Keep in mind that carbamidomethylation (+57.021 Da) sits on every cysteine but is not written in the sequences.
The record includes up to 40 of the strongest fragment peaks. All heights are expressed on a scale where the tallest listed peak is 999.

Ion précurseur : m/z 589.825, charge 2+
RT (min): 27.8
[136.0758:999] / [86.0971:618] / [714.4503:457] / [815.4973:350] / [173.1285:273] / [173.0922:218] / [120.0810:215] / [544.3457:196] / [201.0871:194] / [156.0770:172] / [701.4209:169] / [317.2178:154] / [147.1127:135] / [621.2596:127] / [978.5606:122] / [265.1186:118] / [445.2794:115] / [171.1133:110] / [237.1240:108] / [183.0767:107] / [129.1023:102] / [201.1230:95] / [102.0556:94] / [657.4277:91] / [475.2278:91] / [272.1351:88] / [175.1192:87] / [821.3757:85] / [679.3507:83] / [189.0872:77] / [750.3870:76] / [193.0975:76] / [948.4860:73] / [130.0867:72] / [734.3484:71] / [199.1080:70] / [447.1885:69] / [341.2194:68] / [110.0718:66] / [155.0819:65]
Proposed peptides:
  EAYTGIVQGLK (almost certain)
PTMs: none
Molecular formula: C53H87N13O17
Calculated mass: 1177.6343 Da
Share of listed intensity explained: 69%
Bond coverage: 8 of 10
Protein: Importin subunit beta-1 (KPNB1, Q14974)
Observed mass: 1177.635 Da
Fragment annotation:
[136.0758:999] (imm(Y)) / [86.0971:618] (imm(L/I)) / [714.4503:457] (y7) / [815.4973:350] (y8) / [173.1285:273] (unknown) / [173.0922:218] (a2) / [120.0810:215] (unknown) / [544.3457:196] (y5) / [201.0871:194] (b2) / [156.0770:172] (unknown) / [701.4209:169] (unknown) / [317.2178:154] (y3) / [147.1127:135] (y1) / [621.2596:127] (unknown) / [978.5606:122] (y9) / [265.1186:118] (int YT) / [445.2794:115] (y4) / [171.1133:110] (int GI) / [237.1240:108] (int YT-28) / [183.0767:107] (b2-18) / [129.1023:102] (y1-18) / [201.1230:95] (unknown) / [102.0556:94] (a1) / [657.4277:91] (y6) / [475.2278:91] (unknown) / [272.1351:88] (unknown) / [175.1192:87] (unknown) / [821.3757:85] (unknown) / [679.3507:83] (unknown) / [189.0872:77] (unknown) / [750.3870:76] (unknown) / [193.0975:76] (unknown) / [948.4860:73] (unknown) / [130.0867:72] (y1-17) / [734.3484:71] (unknown) / [199.1080:70] (unknown) / [447.1885:69] (b4-18) / [341.2194:68] (int IVQ) / [110.0718:66] (unknown) / [155.0819:65] (unknown)

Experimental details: This one is from Homo sapiens. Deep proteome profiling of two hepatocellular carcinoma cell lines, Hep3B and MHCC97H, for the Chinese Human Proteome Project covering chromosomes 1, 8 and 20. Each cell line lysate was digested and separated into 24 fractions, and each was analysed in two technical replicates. Sample conditions: run type: fraction series; strain: Hep3B; material: cells; health: hepatocellular carcinoma; method: Q Exactive, data-dependent LC-MS/MS; fraction: fraction 4. The fragmentation method was HCD.